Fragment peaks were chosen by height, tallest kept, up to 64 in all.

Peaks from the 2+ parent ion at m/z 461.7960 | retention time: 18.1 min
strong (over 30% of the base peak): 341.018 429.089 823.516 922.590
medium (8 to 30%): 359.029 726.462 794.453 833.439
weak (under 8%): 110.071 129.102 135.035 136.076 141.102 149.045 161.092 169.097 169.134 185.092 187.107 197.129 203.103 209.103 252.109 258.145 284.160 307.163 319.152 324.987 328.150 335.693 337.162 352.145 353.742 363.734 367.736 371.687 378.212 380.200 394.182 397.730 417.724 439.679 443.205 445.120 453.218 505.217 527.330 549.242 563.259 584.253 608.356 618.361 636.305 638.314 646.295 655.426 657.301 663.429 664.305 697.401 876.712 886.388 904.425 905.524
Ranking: {"VPAKRPIAA": "high, 99%"}
Calculated mass: 921.5760 Da | Precursor mass error: +1.6 ppm | Bond coverage: 5 of 8 | From protein: MAX gene-associated protein (MGA, Q8IWI9) | Position in protein: 1522-1530 | Taxon: Homo sapiens | Residues whose order the peaks leave open: R5-I7
Peak labels: y2 = 161.092; y5 = 527.330; y6 = 655.426; y7 = 726.462; y7^2+ = 363.734; y8 = 823.516; b2 = 197.129; a2 = 169.134; int PAKRPI = 663.429

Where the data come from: Sample from Homo sapiens. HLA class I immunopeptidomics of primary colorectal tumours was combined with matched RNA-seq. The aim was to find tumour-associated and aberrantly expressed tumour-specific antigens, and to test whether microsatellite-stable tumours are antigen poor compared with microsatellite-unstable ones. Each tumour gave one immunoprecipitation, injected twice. Recorded for this sample: material: primary tumor tissue (colon); clinical group: colorectal adenocarcinoma; extract: HLA class I peptides (W6/32 immunoprecipitation). The analysis was done without digesting the sample with a protease. Acquired on Orbitrap Ascend.